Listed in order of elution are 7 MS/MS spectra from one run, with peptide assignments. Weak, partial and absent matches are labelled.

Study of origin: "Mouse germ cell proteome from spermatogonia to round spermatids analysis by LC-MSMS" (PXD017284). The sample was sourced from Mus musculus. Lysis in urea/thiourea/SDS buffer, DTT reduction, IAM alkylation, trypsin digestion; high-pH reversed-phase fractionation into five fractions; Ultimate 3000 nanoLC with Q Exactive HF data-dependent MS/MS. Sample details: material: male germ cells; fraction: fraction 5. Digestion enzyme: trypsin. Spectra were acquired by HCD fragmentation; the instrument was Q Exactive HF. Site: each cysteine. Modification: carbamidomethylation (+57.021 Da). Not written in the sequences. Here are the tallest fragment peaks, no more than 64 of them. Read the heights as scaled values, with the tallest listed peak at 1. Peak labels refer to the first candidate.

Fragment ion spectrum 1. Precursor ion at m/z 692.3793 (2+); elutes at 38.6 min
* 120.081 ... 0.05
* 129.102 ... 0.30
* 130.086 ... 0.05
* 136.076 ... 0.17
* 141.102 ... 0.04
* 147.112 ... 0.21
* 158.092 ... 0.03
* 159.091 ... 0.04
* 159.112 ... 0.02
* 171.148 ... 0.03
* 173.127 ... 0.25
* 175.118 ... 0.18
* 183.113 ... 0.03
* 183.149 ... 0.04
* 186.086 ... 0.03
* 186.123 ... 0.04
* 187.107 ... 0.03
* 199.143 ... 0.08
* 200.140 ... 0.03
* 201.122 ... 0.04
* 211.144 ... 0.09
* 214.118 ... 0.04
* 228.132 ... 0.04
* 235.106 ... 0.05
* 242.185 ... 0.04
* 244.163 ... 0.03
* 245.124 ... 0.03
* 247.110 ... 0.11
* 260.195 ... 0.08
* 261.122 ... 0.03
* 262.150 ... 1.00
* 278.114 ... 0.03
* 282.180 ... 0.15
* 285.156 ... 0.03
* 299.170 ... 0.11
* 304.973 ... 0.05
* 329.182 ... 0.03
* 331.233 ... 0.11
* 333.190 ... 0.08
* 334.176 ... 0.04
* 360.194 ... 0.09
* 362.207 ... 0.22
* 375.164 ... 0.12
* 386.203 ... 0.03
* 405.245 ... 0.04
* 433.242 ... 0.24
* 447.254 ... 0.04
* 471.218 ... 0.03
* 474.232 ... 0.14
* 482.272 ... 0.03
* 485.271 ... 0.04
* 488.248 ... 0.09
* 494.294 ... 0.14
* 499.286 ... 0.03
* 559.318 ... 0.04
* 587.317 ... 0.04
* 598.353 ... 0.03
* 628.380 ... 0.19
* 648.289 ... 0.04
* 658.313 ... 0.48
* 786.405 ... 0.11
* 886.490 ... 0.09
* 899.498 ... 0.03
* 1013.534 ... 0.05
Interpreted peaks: 175.118 y1 +R, 262.150 y2 +S, 474.232 y4 +PN[+0.9840], 658.313 y6 +PS, 786.405 y7 +K, 899.498 y8 +L, 1013.534 y9 +N, 187.107 b2 +VS, 485.271 b5 +LAN, 598.353 b6 +L, 158.092 y1-NH3, 245.124 y2-NH3, 282.180 b3-H2O, 447.254 b9-NH3²⁺, 159.112 a2, 299.170 internal LAN, 386.203 internal SLAN
Putative peptide: VSLANLKPSPN[+0.9840]SR
Chance of being right: 99%
Order not fixed by the main ion series: V1-S2, L3-A4, P8-S9, P10-N11

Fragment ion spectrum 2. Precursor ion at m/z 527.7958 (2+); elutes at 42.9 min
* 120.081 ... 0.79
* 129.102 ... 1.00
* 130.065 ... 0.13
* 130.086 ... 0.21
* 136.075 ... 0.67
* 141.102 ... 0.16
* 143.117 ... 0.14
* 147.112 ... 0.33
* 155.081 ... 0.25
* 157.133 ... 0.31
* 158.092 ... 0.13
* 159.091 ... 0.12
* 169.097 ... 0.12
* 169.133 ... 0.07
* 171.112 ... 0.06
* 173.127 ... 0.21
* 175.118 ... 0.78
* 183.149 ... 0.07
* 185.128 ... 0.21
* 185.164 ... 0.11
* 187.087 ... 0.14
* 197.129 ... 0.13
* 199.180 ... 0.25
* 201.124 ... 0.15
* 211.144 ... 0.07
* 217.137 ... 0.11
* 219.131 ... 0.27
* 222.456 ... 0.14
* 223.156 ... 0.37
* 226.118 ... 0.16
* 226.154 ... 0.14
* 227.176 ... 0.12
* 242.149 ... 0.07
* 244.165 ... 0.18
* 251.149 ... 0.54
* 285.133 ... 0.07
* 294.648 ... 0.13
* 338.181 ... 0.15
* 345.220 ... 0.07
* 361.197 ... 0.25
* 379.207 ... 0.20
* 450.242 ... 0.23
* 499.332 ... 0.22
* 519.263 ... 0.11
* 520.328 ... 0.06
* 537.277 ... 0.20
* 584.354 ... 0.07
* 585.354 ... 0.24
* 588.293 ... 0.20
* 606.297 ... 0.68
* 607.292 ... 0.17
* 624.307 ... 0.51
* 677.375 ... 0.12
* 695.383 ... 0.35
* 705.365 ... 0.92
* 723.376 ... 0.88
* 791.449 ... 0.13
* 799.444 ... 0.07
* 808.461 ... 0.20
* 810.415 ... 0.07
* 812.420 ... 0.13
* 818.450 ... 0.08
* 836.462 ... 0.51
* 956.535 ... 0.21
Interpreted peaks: 219.131 y2 +IS, 251.149 b2 +HL, 379.207 b3 +Q, 450.242 b4 +A, 537.277 b5 +S, 624.307 b6 +S, 723.376 b7 +V, 836.462 b8 +L, 201.124 y2-H2O, 361.197 b3-H2O, 519.263 b5-H2O, 606.297 b6-H2O, 705.365 b7-H2O, 818.450 b8-H2O, 223.156 a2, 695.383 a7, 808.461 a8
Putative peptide: HLQASSVLIS
Chance of being right: 99%
Order not fixed by the main ion series: H1-L2, I9-S10

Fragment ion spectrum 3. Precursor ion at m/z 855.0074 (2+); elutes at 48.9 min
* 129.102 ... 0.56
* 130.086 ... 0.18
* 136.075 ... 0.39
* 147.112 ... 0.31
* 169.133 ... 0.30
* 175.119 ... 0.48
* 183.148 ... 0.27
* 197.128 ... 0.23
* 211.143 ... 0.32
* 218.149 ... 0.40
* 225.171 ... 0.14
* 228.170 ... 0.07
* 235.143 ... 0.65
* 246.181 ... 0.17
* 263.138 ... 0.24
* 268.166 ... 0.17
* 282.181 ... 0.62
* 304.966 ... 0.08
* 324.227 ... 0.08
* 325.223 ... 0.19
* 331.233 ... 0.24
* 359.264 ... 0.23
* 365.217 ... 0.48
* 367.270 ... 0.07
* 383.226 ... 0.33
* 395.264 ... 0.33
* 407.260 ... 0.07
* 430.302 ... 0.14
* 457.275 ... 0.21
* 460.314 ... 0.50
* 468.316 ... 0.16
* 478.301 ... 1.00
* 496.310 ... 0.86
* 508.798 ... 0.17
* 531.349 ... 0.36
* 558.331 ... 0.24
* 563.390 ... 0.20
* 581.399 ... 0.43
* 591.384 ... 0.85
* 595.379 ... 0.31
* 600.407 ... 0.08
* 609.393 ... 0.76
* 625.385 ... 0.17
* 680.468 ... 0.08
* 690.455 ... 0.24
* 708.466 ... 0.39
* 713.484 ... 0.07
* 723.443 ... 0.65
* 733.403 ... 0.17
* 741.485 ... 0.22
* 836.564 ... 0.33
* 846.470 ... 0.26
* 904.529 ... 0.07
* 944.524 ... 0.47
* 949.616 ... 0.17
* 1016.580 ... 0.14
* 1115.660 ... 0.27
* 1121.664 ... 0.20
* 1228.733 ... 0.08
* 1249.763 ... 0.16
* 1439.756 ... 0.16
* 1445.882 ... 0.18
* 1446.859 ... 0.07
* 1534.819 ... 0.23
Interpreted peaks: 147.112 y1 +K, 218.149 y2 +A, 331.233 y3 +I, 430.302 y4 +V, 600.407 y6 +GI, 713.484 y7 +I, 949.616 y9 +HV, 1121.664 y11 +GD, 1249.763 y12 +K, 625.385 y12²⁺, 1445.882 y14 +PV, 723.443 y14²⁺, 263.138 b2 +YV, 129.102 y1-H2O, 130.086 y1-NH3, 235.143 a2, 325.223 internal PVK, 136.075 immonium Y
Putative peptide: YVPVKGDHVIGIVIAK as its M+1 isotope
Chance of being right: 99%
Order not fixed by the main ion series: Y1-V2, P3-V4, G6-D7, H8-V9, G11-I12

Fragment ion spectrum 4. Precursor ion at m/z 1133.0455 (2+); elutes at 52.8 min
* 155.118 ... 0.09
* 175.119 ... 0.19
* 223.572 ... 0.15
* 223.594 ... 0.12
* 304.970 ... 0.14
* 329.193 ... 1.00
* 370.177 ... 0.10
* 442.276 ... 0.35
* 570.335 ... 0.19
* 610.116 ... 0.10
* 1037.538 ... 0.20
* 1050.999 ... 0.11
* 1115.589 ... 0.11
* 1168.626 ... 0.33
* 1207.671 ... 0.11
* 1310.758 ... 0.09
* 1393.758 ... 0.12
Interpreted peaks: 175.119 y1 +R, 329.193 y3 +PG, 442.276 y4 +L, 570.335 y5 +Q, 1037.538 y10
Putative peptide: AGGAASGGGGNNWGLSGSHVQLPGR as its M+1 isotope
Chance of being right: 90%
Order not fixed by the main ion series: A1-L15, S16-V20, P23-G24

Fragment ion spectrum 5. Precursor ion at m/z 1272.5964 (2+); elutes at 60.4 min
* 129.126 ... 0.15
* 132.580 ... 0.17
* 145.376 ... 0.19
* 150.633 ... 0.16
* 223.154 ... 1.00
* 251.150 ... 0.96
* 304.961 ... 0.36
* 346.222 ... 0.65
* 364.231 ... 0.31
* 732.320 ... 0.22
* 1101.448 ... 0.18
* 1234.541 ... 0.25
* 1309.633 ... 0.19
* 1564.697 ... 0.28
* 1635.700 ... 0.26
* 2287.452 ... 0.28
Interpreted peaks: 732.320 y6, 1234.541 y12, 1564.697 y16, 1635.700 y17 +A, 251.150 b2 +HL, 364.231 b3 +L, 1309.633 b14, 346.222 b3-H2O, 223.154 a2
Putative peptide: HLLQNSGSAATSAAMAAAASSSYYGR as its M+1 isotope
Chance of being right: 60%

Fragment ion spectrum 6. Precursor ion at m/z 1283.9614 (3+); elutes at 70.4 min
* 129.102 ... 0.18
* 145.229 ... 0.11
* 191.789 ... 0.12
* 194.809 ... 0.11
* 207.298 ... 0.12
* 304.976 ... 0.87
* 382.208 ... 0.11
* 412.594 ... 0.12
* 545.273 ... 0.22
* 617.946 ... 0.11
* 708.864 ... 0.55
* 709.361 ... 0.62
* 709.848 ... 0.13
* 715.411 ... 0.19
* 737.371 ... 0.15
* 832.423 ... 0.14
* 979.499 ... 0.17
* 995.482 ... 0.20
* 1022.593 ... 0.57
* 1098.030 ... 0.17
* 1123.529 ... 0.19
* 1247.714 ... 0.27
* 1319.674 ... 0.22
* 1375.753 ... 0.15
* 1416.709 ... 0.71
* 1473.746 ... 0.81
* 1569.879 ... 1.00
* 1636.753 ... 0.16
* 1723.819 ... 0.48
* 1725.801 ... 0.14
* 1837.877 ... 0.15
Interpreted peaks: 545.273 y4, 832.423 y7 +TSV, 995.482 y8 +Y, 1123.529 y9 +Q, 1319.674 y11 +PV, 1416.709 y12 +P, 708.864 y12²⁺, 1473.746 y13 +G, 737.371 y13²⁺, 1723.819 y15 +SY, 1098.030 b21-NH3²⁺, 709.361 y12²⁺+i
Putative peptide: KADNTPSIQHLSMPMTTSALSYGPPVQYTSVQNQR as its M+2 isotope
Chance of being right: 60%

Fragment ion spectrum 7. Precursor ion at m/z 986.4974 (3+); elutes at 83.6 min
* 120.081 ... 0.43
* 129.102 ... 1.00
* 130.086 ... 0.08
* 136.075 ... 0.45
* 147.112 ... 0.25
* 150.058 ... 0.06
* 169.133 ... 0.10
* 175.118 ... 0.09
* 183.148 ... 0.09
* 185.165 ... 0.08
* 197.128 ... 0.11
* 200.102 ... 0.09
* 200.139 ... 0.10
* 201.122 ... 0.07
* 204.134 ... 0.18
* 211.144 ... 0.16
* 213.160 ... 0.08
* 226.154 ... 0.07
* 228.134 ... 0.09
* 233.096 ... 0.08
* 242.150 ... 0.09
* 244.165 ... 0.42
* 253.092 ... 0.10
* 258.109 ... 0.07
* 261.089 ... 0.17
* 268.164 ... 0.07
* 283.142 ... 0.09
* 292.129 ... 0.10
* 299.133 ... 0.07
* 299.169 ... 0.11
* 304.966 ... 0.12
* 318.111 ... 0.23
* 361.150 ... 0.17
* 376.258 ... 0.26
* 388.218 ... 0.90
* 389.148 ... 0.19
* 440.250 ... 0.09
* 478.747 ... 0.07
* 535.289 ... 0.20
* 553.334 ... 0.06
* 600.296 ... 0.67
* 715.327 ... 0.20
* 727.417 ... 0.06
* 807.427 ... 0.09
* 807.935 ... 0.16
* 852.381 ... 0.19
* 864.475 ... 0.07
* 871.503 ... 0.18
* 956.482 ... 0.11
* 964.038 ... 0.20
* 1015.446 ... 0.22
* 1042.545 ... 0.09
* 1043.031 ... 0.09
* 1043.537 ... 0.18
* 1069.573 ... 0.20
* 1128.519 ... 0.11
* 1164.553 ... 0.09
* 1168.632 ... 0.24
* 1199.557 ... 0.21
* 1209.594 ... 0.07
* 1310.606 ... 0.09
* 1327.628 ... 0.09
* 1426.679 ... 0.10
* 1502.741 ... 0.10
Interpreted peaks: 147.112 y1 +K, 204.134 y2 +G, 388.218 y4 +PS, 600.296 y6 +PD, 715.327 y7 +D, 852.381 y8 +H, 1015.446 y9 +Y, 1128.519 y10 +L, 1199.557 y11 +A, 1327.628 y12 +Q, 1426.679 y13 +V, 261.089 b2 +ME, 318.111 b3 +G, 389.148 b4 +A, 956.482 b9, 478.747 b9²⁺, 1069.573 b10 +L, 535.289 b10²⁺, 1168.632 b11 +V, 129.102 y1-H2O, 130.086 y1-NH3, 1310.606 y12-NH3, 233.096 a2, 185.165 internal LV-CO, 200.102 internal QA, 200.139 internal AK, 213.160 internal LV, 226.154 internal KP, 228.134 internal VQ, 242.150 internal LQ, 253.092 internal HD, 258.109 internal EGA, 292.129 internal YQ, 299.169 internal QAV, 440.250 internal PTLQ, 553.334 internal PTLQL, 136.075 immonium Y
Putative peptide: MEGAKPTLQLVYQAVQALYHDPDPSGK as its M+1 isotope
Chance of being right: 99%
Order not fixed by the main ion series: M1-E2, K5-Q9, Y12-A14, P22-D23, P24-S25